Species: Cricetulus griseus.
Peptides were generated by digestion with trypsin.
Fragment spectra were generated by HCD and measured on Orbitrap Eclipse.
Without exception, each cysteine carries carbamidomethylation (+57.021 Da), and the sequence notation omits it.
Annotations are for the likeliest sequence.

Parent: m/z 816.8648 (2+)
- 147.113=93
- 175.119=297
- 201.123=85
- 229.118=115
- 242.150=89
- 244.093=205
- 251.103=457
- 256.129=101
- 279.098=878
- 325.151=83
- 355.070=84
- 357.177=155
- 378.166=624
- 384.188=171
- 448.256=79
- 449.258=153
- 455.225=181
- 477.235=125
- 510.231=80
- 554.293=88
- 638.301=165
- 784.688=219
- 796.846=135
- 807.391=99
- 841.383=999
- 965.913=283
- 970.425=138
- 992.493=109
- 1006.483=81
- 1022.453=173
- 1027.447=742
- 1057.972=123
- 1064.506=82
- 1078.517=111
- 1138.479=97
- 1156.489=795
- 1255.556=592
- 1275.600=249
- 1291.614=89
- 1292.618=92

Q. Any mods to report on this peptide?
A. Negative.

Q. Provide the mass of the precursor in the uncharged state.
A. Take the m/z, subtract 1.00728, multiply what remains by 2, and you get 1631.715 Da.

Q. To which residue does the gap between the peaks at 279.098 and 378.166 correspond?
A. Measured gap 99.068 versus residue mass 99.068: a match to valine (V).

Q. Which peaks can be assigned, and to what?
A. 841.383 y7 | 279.098 b2 | 1156.489 y10 | 1027.447 y9 | 378.166 b3 | 1255.556 y11 | 251.103 a2 | 175.119 y1 | 970.425 y8 | 477.235 b4 | 229.118 int(VE) | 1138.479 y10-H2O | 201.123 int(VE-CO) | 510.231 y4

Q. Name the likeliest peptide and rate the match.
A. DYVVEGEPYAGYDR [0.99]

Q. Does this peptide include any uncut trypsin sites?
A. It has none.